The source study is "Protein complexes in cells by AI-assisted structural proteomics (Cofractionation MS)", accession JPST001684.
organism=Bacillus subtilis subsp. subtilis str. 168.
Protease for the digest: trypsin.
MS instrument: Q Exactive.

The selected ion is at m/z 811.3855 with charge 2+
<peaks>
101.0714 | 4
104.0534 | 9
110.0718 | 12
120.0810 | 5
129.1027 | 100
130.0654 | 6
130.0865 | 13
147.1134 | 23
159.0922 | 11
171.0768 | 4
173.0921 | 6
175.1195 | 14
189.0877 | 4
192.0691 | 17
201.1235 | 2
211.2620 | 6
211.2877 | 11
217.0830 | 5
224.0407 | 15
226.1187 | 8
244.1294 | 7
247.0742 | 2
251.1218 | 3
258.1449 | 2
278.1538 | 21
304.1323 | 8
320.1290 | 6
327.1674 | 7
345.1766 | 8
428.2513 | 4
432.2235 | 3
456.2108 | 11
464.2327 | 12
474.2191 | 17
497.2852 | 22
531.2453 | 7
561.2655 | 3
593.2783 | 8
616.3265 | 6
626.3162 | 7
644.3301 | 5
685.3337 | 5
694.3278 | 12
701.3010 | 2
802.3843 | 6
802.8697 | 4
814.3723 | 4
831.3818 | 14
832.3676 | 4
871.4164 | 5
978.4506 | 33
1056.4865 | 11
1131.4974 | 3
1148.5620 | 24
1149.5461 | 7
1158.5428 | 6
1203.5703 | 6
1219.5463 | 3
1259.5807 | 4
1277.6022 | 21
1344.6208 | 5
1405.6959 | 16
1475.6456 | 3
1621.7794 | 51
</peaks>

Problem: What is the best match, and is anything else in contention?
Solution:
#1 TDKEGIFHTEWMK | 99%

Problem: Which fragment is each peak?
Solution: imm. M (104.0534); imm. H (110.0718); imm. F (120.0810); y1-18 (129.1027); y1-17 (130.0865); y1 (147.1134); imm. W (159.0922); a2 (189.0877); b2 (217.0830); int DK (244.1294); int KE (258.1449); y2 (278.1538); b3-18 (327.1674); b3 (345.1766); int KEGI (428.2513); b4-18 (456.2108); y3 (464.2327); b4 (474.2191); b5 (531.2453); y4 (593.2783); a6 (616.3265); b6-18 (626.3162); b6 (644.3301); y5 (694.3278); parent-18(2+) (802.3843); parent-17(2+) (802.8697); y6 (831.3818); y7 (978.4506); y9 (1148.5620); b10 (1158.5428); y10-18 (1259.5807); y10 (1277.6022); b11 (1344.6208); y11 (1405.6959); b12 (1475.6456); parent (1621.7794)